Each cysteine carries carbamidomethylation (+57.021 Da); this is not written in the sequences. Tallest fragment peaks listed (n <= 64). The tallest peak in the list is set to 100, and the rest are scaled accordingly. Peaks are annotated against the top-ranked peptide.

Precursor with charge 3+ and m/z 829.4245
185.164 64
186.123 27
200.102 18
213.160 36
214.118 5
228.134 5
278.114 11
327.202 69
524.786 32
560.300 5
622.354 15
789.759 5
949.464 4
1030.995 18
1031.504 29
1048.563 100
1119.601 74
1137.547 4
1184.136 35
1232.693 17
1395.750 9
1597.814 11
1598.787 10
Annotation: 185.16: a2; 186.12: internal NV-CO; 213.16: b2; 214.12: internal NV; 228.13: internal LN; 278.11: internal YN; 327.20: b3; 524.79: y9++; 560.30: y10++; 622.35: y5; 949.46: y16++; 1031.00: y17++; 1031.50: y17++ isotope; 1048.56: y9; 1119.60: y10; 1137.55: y19++; 1232.69: y11; 1395.75: y12; 1597.81: y14
Likeliest peptide: VLNVYNWSDYIAPDTIAKFEK
Assignment confidence: secure
Monoisotopic mass: 2485.2529 Da
Error: -0.5 ppm
Cleavages seen: 10 of 20
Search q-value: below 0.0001
Protein: Spermidine/putrescine ABC transporter-periplasmic subunit (spuD, Q88CJ9)
Precursor neutral mass: 2485.252 Da

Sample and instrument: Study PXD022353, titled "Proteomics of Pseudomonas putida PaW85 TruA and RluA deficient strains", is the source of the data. Sample species: Pseudomonas putida KT2440. Experimental condition: strain: PaW85 (KT2440 isogenic); material: whole cells; genotype: rluA deletion; medium: M9 glucose + casamino acids; time: mid-log phase. Proteolysis was carried out with trypsin. The data come from LTQ Orbitrap XL.